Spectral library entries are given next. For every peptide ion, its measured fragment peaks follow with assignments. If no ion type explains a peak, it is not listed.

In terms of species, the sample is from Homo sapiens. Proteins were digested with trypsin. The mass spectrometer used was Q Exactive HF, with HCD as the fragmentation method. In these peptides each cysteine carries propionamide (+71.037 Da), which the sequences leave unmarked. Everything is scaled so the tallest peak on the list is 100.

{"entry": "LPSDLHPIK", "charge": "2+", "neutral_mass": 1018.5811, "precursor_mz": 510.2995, "mz": [84.081, 86.097, 110.072, 129.103, 130.086, 147.113, 183.150, 211.144, 270.181, 357.250, 453.757, 550.262, 607.395, 663.342, 722.420, 760.395, 809.454, 906.494], "intensity": [12, 100, 9, 57, 9, 21, 22, 14, 18, 20, 65, 16, 9, 7, 7, 6, 30, 15], "ion": ["imm(K-NH3)", "imm(L/I)", "imm(H)", "y1-H2O", "y1-NH3", "y1", "a2", "b2", "a3", "y3", "y8(2+)", "int(PSDLH)", "y5", "b6", "y6", "b7", "y7", "y8"]}
Match confidence: 98%

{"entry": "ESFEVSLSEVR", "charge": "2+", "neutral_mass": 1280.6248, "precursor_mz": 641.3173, "mz": [102.056, 112.087, 120.081, 158.092, 175.119, 274.188, 490.256, 690.380, 789.453, 918.495], "intensity": [13, 4, 100, 5, 26, 4, 5, 22, 12, 7], "ion": ["a1", "imm(R-NH3)", "imm(F)", "y1-NH3", "y1", "y2", "y4", "y6", "y7", "y8"]}
Match confidence: 99%

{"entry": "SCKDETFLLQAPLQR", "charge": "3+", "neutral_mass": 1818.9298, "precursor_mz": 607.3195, "mz": [169.097, 175.119, 234.091, 242.150, 257.161, 262.087, 416.262, 496.289, 513.316, 584.352, 695.382, 712.411, 825.496, 864.362, 882.367, 967.458, 977.441, 995.452, 1108.537], "intensity": [8, 37, 7, 19, 17, 7, 8, 12, 100, 84, 25, 96, 38, 12, 37, 7, 13, 35, 9], "ion": ["int(AP)", "y1", "a2", "int(LQ)", "y4(2+)", "b2", "y3", "y4-NH3", "y4", "y5", "y6-NH3", "y6", "y7", "b7-H2O", "b7", "a8", "b8-H2O", "b8", "b9"]}
Match confidence: 99%